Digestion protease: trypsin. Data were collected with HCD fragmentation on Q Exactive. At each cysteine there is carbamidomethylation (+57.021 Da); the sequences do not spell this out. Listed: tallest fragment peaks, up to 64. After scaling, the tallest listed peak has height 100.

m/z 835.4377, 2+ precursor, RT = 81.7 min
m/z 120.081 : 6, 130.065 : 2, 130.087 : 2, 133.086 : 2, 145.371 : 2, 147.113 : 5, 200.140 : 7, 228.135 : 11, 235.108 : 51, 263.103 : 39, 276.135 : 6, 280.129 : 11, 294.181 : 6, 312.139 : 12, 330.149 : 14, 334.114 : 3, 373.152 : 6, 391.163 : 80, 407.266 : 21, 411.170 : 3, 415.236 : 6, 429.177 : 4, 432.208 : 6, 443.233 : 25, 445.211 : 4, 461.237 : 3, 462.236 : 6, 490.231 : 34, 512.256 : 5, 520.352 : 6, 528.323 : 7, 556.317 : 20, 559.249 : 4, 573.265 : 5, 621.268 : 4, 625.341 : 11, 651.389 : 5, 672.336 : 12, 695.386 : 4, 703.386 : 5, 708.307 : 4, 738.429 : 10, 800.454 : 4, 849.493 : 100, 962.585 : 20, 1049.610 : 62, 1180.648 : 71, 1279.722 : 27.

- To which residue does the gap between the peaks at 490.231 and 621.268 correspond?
  The spacing of 131.037 matches methionine (M), whose residue mass is 131.040.

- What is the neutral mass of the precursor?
  That works out to 1668.861 Da: (m/z − 1.00728) × 2.

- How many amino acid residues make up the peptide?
  14 residues in total.

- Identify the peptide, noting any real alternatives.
  DFQVMSIPTMILFK [high]

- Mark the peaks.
  immonium F: 120.081
y1-17: 130.087
y1: 147.113
int QV-28: 200.140
int QV: 228.135
a2: 235.108
b2: 263.103
int FQ: 276.135
y2: 294.181
int PTM-18: 312.139
int PTM: 330.149
b3-18: 373.152
b3: 391.163
y3: 407.266
int IPTM: 443.233
a4: 462.236
b4: 490.231
y4: 520.352
int PTMIL: 556.317
b5: 621.268
y5: 651.389
y12-18^2+: 695.386
int PTMILF: 703.386
b6: 708.307
y7: 849.493
y8: 962.585
y9: 1049.610
y10: 1180.648
y11: 1279.722

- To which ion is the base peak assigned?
  The ion at m/z 849.493 is y7, corresponding to the last 7 residues (PTMILFK), charge 1+.